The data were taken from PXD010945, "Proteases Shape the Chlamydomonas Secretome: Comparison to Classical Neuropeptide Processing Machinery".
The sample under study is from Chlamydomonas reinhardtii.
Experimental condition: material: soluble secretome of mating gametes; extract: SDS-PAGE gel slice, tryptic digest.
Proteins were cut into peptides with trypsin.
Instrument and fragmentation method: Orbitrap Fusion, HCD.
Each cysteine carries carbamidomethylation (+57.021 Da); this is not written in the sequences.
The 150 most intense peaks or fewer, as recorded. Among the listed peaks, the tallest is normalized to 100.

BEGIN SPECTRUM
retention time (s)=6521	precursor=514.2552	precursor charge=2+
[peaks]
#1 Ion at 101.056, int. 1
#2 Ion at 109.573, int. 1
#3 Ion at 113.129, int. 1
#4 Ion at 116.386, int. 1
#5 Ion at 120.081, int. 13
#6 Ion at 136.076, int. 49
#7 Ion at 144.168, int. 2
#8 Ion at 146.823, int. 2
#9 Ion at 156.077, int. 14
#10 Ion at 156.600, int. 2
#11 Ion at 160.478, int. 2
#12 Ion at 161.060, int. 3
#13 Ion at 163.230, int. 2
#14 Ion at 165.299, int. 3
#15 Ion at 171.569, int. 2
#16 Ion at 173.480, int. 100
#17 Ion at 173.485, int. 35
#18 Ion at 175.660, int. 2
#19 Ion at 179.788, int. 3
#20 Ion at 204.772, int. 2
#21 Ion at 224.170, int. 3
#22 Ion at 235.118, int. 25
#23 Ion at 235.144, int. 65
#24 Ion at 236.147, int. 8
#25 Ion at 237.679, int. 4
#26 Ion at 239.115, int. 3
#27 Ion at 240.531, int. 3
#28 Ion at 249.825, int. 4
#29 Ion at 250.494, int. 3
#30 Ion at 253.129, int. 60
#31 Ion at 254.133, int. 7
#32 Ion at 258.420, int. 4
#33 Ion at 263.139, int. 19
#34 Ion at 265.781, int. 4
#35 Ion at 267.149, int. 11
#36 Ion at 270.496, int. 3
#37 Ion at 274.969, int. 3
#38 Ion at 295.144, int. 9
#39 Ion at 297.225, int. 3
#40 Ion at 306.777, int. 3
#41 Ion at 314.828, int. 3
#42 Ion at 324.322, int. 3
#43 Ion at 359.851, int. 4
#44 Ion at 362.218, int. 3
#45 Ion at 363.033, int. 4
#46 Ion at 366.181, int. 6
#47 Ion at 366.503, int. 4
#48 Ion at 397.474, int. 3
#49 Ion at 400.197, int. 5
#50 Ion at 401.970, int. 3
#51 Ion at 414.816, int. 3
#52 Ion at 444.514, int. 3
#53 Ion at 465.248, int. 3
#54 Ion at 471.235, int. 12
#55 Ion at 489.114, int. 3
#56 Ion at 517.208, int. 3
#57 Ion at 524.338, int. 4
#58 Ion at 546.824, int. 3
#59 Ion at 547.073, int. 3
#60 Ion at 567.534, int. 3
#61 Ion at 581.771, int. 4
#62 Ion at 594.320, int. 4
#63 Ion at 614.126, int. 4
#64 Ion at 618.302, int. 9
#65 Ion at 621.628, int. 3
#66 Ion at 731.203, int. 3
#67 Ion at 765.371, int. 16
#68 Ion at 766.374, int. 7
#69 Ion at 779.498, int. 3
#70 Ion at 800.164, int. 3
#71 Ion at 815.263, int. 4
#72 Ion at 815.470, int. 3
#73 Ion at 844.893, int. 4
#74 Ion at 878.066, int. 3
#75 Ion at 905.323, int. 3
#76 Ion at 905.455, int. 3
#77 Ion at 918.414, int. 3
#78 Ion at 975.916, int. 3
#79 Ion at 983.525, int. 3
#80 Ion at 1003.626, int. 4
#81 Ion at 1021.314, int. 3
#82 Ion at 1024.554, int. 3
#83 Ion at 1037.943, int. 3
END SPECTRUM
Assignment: YVFFAFPH, confident
Mods: none; Molecular formula: C55H66N10O10; Monoisotopic mass: 1026.4963 Da; Mass error: -0.5 ppm; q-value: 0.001; Neutral mass: 1026.496 Da
Fragment annotation: 156.077 = y(1); 253.129 = y(2); 400.197 = y(3); 471.235 = y(4); 618.302 = y(5); 765.371 = y(6); 263.139 = b(2); 235.118 = y(2)-H2O; 235.144 = a(2); 267.149 = int. FF-CO; 295.144 = int. FF; 366.181 = int. FFA; 465.248 = int. VFFA; 120.081 = imm. F; 136.076 = imm. Y; 236.147 = a(2) 13C; 254.133 = y(2) 13C; 766.374 = y(6) 13C